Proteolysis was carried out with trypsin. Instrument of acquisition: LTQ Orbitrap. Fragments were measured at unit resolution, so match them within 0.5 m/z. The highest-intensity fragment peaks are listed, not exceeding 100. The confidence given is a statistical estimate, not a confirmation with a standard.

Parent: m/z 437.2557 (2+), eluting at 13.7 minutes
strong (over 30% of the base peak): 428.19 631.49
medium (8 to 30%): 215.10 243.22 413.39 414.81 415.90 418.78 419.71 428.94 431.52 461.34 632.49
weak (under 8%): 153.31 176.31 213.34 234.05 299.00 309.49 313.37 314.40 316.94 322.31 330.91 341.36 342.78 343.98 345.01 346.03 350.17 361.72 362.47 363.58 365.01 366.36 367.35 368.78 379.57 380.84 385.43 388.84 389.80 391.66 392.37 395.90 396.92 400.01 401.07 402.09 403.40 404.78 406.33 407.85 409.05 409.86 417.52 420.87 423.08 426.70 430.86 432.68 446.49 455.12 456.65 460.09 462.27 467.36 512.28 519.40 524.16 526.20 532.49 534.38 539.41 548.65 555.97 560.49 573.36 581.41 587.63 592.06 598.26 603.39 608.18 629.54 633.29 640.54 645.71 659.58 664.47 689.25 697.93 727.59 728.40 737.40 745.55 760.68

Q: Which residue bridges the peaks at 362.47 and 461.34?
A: Observed 98.87, residue mass 99.07, matched to valine (V).

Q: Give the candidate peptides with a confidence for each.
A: IEAVVQSK [near certain]

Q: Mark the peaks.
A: 215.10 (a2+), 243.22 (b2+), 314.40 (b3+), 362.47 (y3+), 413.39 (b4+), 428.19 (prec-H2O++), 461.34 (y4+), 462.27 (y4+ M+1), 560.49 (y5+), 631.49 (y6+), 632.49 (y6+ M+1), 727.59 (b7+), 760.68 (y7+)

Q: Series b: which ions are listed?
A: b2, b3, b4 and b7.

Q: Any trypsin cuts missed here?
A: There are none.

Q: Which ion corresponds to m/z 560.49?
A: It is y5+ at m/z 560.49: the last 5 residues (VVQSK), charge 1+.

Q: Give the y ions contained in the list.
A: y3, y4, y5, y6 and y7.